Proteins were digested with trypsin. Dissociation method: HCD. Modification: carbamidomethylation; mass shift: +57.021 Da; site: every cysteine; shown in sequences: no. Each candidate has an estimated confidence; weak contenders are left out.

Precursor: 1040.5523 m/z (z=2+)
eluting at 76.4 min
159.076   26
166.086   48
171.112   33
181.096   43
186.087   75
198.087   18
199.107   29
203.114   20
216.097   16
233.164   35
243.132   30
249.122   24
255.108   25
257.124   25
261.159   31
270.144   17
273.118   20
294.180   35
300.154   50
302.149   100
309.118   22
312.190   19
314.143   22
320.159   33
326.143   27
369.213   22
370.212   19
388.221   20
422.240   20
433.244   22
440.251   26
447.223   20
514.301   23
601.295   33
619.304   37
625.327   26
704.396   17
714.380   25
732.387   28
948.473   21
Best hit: ATFLEGIISSLPTLGAGQSAF
Estimated confidence: 90%
Molecular formula: C95H150N22O30
Precursor error: +0.6 ppm
Cleavage: one end was not made by the enzyme
Order not fixed by the main ion series: A1-F3, E5-G6, I8-L11, P12-A20
Explained peaks:
m/z 166.086: y1
m/z 186.087: internal-GAG
m/z 255.108: internal-GQS-H2O
m/z 257.124: internal-AGQ
m/z 273.118: internal-GQS
m/z 294.180: internal-LPT-H2O
m/z 300.154: internal-LEG
m/z 302.149: b3-H2O
m/z 312.190: internal-LPT
m/z 314.143: internal-GAGQ
m/z 320.159: b3
m/z 369.213: internal-PTLG
m/z 433.244: b4
m/z 440.251: internal-PTLGA
m/z 447.223: internal-FLEG
m/z 601.295: b6-H2O
m/z 619.304: b6
m/z 704.396: a7
m/z 714.380: b7-H2O
m/z 732.387: b7
m/z 948.473: y10